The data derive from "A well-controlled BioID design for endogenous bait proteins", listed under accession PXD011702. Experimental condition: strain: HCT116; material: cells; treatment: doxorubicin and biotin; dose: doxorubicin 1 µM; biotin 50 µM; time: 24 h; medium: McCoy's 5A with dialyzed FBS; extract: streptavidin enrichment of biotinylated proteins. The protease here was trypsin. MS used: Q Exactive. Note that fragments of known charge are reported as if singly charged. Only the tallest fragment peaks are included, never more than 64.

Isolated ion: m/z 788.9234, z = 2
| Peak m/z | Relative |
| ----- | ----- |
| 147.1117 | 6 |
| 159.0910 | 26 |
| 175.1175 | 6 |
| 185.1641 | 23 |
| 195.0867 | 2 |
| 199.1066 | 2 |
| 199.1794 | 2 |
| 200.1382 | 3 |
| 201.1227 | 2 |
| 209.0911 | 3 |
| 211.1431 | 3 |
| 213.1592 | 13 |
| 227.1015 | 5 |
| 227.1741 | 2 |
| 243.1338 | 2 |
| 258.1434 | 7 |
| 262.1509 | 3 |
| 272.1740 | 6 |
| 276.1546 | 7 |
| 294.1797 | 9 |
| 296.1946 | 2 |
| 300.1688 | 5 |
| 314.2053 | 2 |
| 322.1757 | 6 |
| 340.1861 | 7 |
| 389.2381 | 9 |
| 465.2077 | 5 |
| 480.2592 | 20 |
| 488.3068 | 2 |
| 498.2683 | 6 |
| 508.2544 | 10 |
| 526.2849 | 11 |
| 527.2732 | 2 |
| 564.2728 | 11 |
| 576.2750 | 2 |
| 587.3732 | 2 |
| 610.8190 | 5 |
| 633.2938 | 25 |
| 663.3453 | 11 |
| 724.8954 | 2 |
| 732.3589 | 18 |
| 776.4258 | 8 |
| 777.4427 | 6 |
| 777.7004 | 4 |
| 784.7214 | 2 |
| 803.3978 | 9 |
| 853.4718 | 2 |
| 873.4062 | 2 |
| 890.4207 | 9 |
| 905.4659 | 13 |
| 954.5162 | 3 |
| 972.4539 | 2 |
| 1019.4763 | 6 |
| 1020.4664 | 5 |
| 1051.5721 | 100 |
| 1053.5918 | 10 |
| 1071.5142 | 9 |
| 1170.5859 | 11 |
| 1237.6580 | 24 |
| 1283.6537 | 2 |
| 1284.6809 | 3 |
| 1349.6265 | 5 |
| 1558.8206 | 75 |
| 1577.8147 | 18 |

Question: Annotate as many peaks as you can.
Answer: y1 +K = 147.1117 | y2 +E = 276.1546 | y3 +L = 389.2381 | y4 +V = 488.3068 | y5 +V = 587.3732 | y7 +HE = 853.4718 | y8 +T = 954.5162 | y9 +P = 1051.5721 | y9 2+ = 526.2849 | y10 +W = 1237.6580 | b2 +EP = 227.1015 | b3 +L = 340.1861 | y2-H2O = 258.1434 | y10-NH3 2+ = 610.8190 | b2-H2O = 209.0911 | b3-H2O = 322.1757 | b4-H2O = 508.2544 | b8-H2O = 972.4539 | b9-H2O = 1071.5142 | b10-H2O = 1170.5859 | b11-H2O = 1283.6537 | a2 = 199.1066 | internal VL-CO = 185.1641 | internal PL = 211.1431 | internal VL = 213.1592 | internal LE = 243.1338 | internal LW-CO = 272.1740 | internal LW = 300.1688 | internal PTHE = 465.2077 | internal LWPT = 498.2683 | internal PTHEV = 564.2728 | internal PTHEVV = 663.3453 | immonium W = 159.0910

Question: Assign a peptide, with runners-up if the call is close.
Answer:
- EPLWPTHEVVLEK - 99%

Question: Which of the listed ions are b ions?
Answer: b2 and b3.

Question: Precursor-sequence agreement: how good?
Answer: Theory gives m/z 788.9221; the error is then +1.6 ppm.